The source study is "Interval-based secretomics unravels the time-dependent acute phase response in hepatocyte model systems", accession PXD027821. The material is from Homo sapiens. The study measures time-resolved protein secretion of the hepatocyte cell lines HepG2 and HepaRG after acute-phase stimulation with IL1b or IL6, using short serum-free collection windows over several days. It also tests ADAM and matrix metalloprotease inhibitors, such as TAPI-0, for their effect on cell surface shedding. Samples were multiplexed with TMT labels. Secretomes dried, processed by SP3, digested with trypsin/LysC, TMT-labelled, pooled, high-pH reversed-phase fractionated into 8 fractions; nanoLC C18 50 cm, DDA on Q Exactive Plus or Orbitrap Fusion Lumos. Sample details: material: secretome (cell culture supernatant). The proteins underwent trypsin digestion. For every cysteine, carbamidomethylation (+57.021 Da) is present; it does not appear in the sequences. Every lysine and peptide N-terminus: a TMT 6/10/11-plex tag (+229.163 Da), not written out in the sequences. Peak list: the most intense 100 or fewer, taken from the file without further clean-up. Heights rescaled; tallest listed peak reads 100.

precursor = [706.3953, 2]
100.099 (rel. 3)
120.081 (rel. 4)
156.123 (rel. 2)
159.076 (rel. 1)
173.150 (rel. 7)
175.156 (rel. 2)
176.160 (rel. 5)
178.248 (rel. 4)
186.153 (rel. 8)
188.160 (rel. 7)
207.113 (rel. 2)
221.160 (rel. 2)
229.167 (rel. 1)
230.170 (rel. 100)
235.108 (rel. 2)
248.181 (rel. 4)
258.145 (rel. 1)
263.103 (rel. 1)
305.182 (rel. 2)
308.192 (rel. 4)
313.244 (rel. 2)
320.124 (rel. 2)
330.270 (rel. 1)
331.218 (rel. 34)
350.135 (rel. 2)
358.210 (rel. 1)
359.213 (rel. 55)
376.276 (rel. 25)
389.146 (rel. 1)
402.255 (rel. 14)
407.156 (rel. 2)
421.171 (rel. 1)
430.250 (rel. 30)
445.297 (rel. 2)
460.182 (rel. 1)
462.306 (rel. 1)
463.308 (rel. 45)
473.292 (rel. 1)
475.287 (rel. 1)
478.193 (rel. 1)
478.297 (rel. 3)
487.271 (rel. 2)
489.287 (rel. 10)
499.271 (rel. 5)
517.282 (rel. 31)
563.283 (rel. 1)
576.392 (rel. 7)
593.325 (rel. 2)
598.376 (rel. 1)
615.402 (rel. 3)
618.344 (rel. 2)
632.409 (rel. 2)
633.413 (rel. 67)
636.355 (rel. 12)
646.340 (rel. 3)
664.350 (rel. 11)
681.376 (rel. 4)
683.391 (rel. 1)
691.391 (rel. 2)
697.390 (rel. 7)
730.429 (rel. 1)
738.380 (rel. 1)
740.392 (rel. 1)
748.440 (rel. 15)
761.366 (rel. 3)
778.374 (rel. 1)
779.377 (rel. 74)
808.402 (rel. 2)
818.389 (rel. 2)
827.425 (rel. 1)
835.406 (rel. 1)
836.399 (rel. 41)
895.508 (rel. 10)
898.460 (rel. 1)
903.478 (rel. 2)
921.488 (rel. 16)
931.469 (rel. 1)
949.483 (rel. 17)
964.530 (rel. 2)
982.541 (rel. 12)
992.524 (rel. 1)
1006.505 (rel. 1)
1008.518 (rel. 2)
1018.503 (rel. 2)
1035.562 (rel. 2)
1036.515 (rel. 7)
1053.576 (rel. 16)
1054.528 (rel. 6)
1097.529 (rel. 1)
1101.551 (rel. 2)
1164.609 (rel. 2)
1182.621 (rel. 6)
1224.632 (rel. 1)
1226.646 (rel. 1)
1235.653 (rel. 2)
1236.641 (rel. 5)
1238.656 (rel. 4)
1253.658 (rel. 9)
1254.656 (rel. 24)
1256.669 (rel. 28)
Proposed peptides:
  EASFDGISK (prob. 99%)
PTMs: only the fixed ones | Calculated monoisotopic mass: 1410.7760 Da | Matched intensity: 79% | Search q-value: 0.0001 | Protein: Xaa-Pro dipeptidase (PEPD, P12955) | Position in protein: 160-168 | Organism: Homo sapiens | Residues whose order the peaks leave open: none
Fragment annotation: 230.170 whole tag; 779.377 b5+; 633.413 y4+; 359.213 b1+; 463.308 y2+; 836.399 b6+; 331.218 a1+; 517.282 b3+; 430.250 b2+; 376.276 y1+; 949.483 b7+; 921.488 a7+; 1053.576 y8+; 748.440 y5+; 402.255 a2+; 982.541 y7+; 636.355 a4+; 664.350 b4+; 489.287 a3+; 895.508 y6+; 697.390 p-H2O++; 576.392 y3+; 1036.515 b8+; 499.271 b3-H2O+; 120.081 imm. F; 761.366 b5-H2O+; 646.340 b4-H2O+; 615.402 y4-H2O+; 207.113 int SF-CO; 1018.503 b8-H2O+; 320.124 int FDG; 445.297 y2-H2O+; 407.156 int SFDG; 1008.518 a8+; 808.402 a6+; 235.108 int SF; 350.135 int SFD; 964.530 y7-H2O+; 1035.562 y8-H2O+; 818.389 b6-H2O+; 263.103 int FD; 258.145 int GIS; 730.429 y5-H2O+; 421.171 int ASFD; 931.469 b7-H2O+; 159.076 int AS